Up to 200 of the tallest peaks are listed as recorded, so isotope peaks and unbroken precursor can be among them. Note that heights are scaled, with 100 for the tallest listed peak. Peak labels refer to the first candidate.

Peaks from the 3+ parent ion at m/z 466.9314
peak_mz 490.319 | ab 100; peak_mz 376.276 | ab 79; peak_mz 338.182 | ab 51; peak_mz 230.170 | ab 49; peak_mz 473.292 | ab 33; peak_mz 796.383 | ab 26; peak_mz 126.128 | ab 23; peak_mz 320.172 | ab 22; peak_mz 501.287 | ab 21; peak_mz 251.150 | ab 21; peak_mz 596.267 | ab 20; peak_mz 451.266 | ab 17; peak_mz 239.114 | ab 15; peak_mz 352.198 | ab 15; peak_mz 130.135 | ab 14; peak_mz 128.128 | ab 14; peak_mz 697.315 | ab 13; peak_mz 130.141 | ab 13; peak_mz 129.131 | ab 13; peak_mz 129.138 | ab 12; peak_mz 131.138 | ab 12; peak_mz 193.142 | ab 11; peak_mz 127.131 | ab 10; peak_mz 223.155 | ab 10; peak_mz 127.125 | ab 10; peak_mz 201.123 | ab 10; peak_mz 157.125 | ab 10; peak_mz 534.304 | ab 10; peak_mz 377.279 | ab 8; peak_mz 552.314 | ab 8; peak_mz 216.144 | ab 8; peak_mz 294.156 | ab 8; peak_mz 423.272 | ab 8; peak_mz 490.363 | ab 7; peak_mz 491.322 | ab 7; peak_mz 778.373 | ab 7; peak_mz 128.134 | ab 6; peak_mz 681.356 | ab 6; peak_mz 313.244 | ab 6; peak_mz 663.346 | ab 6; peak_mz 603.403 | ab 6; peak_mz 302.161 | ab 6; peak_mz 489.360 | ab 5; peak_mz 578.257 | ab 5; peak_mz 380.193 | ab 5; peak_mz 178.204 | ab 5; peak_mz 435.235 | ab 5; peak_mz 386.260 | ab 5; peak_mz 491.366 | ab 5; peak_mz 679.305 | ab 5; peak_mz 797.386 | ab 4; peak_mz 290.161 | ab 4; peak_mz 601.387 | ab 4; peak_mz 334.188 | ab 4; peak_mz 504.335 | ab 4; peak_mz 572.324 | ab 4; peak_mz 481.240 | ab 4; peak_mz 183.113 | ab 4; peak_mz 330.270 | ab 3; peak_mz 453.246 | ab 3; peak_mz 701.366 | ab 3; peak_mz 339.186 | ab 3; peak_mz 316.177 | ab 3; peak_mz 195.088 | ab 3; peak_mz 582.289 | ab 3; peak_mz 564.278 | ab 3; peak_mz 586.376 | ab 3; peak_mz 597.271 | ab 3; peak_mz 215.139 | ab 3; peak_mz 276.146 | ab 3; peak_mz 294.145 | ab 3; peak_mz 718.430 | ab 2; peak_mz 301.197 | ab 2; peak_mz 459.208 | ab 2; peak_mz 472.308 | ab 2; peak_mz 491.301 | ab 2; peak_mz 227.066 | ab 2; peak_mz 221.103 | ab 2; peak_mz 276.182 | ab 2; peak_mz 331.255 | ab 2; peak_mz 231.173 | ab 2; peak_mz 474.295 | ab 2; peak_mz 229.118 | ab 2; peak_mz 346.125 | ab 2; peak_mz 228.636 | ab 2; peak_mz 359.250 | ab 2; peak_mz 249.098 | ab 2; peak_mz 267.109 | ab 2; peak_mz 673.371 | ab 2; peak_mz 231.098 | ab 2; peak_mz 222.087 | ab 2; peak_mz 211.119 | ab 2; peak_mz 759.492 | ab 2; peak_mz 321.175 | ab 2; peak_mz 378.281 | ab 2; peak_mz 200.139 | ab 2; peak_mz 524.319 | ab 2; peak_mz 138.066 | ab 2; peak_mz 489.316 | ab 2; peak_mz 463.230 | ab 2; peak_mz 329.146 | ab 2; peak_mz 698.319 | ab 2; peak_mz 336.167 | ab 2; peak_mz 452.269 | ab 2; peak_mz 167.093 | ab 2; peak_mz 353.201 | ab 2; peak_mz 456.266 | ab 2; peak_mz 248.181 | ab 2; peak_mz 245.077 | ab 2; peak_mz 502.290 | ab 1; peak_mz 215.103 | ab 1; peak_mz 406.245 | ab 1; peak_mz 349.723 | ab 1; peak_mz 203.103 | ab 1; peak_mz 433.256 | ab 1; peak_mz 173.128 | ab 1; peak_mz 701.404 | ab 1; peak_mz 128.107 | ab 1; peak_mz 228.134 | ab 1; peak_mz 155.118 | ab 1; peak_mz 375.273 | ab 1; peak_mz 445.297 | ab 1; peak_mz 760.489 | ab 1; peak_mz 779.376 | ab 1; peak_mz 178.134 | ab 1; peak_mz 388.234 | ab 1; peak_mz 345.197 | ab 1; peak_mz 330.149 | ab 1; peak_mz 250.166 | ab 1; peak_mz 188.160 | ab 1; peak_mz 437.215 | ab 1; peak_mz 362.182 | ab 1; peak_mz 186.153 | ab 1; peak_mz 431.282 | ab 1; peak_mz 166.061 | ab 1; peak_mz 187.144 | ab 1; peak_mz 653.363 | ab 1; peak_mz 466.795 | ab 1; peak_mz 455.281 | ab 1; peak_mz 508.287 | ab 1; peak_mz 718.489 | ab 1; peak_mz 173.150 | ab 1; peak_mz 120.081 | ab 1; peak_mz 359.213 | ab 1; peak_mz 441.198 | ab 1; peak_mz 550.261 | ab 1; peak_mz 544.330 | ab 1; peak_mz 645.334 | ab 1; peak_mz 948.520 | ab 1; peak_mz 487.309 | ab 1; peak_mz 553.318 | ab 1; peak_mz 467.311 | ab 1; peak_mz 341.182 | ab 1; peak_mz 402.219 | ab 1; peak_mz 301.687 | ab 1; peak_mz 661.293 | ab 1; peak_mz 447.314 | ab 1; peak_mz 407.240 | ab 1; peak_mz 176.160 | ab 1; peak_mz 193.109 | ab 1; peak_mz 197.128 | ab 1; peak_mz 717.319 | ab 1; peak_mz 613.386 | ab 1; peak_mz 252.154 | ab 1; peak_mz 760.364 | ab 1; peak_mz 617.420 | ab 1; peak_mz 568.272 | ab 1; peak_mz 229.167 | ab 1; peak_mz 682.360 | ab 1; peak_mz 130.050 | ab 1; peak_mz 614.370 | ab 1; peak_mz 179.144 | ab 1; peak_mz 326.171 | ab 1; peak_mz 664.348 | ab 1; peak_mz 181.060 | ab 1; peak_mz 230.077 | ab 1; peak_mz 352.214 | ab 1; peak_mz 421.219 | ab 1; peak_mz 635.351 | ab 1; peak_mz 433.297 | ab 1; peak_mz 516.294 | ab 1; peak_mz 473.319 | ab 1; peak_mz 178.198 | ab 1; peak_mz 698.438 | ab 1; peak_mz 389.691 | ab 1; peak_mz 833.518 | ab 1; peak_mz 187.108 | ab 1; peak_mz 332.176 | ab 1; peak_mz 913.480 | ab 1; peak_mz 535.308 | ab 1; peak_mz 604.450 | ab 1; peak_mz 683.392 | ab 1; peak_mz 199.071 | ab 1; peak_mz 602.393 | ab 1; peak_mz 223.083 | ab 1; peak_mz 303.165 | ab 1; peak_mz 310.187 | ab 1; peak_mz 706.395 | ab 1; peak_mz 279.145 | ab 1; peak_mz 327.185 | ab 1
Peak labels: {"376.276": "y1+ +K(tmt)", "490.319": "y2+ +N", "603.403": "y3+ +L", "718.430": "y4+ +D", "948.520": "y6+ +TE", "201.123": "b2+ +VT", "338.182": "b3+ +H", "451.266": "b4+ +L", "552.314": "b5+ +T", "681.356": "b6+ +E", "341.182": "b6++", "796.383": "b7+ +D", "359.250": "y1-NH3+", "472.308": "y2-H2O+", "473.292": "y2-NH3+", "586.376": "y3-NH3+", "701.404": "y4-NH3+", "183.113": "b2-H2O+", "320.172": "b3-H2O+", "433.256": "b4-H2O+", "534.304": "b5-H2O+", "663.346": "b6-H2O+", "332.176": "b6-H2O++", "778.373": "b7-H2O+", "389.691": "b7-H2O++", "173.128": "a2+", "310.187": "a3+", "423.272": "a4+", "524.319": "a5+", "653.363": "a6+", "187.144": "LT-CO internal", "197.128": "LT-H2O internal", "200.139": "LN-CO internal", "203.103": "TE-CO internal", "211.119": "TH-CO internal", "215.139": "LT internal", "221.103": "TH-H2O internal", "223.155": "HL-CO internal", "227.066": "ED-H2O internal", "228.134": "LN internal", "229.118": "DL internal", "231.098": "TE internal", "239.114": "TH internal", "245.077": "ED internal", "251.150": "HL internal", "334.188": "THL-H2O internal", "346.125": "TED internal", "352.198": "THL internal", "453.246": "THLT internal", "459.208": "LTED internal", "481.240": "HLTE internal", "230.170": "whole tag", "126.128": "reporter", "127.125": "reporter", "127.131": "reporter", "128.128": "reporter", "128.134": "reporter", "129.131": "reporter", "129.138": "reporter", "130.135": "reporter", "130.141": "reporter", "131.138": "reporter", "231.173": "whole tag 13C", "252.154": "HL internal 13C", "321.175": "b3-H2O+ 13C", "339.186": "b3+ 13C", "353.201": "THL internal 13C", "377.279": "y1+ 13C", "378.281": "y1+ 13C2", "452.269": "b4+ 13C", "474.295": "y2-NH3+ 13C", "491.322": "y2+ 13C", "535.308": "b5-H2O+ 13C", "553.318": "b5+ 13C", "664.348": "b6-H2O+ 13C", "682.360": "b6+ 13C", "779.376": "b7-H2O+ 13C", "797.386": "b7+ 13C"}
ID: VTHLTEDLNK(tmt) - 99%
PTMs: a TMT 6/10/11-plex tag on K10; Chemical formula: C58[13C]4H104N15[15N]O20; Calculated monoisotopic mass: 1397.7717 Da

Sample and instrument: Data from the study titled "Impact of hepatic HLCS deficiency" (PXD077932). The sample was sourced from Mus musculus. Conditions of this sample: run type: fraction series; material: liver; genotype: Hlcs floxed; time: 24 h fasted; tmt mix: eGFP-injected control and iCre-injected Hlcs liver knockout; fraction: 20. The proteins had been digested by trypsin. These are HCD spectra acquired on Orbitrap Fusion Lumos.